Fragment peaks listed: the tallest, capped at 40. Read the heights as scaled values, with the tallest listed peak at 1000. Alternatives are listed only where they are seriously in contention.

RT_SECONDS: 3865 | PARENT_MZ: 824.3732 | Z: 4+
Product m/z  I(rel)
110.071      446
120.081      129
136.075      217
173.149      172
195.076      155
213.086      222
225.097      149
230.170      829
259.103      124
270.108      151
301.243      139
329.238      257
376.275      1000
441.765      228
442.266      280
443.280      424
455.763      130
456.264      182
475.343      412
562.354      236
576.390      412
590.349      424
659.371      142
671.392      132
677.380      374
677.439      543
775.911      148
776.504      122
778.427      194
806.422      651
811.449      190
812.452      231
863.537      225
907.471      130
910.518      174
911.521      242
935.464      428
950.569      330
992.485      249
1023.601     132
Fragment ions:
110.071 → H immonium
120.081 → F immonium
225.097 → int SH
230.170 → cleaved tag
301.243 → a1
329.238 → b1
376.275 → y1
443.280 → b2
475.343 → y2
562.354 → a3
576.390 → y3
590.349 → b3
659.371 → b4-H2O
677.380 → b4
677.439 → y4
776.504 → y5
778.427 → a5
806.422 → b5
863.537 → y6
907.471 → a6
935.464 → b6
950.569 → y7
992.485 → b7
Suggested sequence: [+229.1629]-VNFSEEGET[+79.9663]EEDDQDSSHSSVTTVK[+229.1629] (40%); [+229.1629]-VNFSEEGETEEDDQDS[+79.9663]SHSSVTTVK[+229.1629] (30%); [+229.1629]-VNFSEEGETEEDDQDSS[+79.9663]HSSVTTVK[+229.1629] (25%)
From protein: Torsin-1A-interacting protein 1 (TOR1AIP1, Q5JTV8); Protein positions: 212-236; Protein's organism: Homo sapiens; Neutral mass: 3293.464 Da

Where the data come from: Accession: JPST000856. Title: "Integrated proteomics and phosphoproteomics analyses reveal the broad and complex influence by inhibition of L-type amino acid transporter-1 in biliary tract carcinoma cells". Taxonomy: Homo sapiens. Cleavage enzyme: trypsin. Acquisition was done on Q Exactive.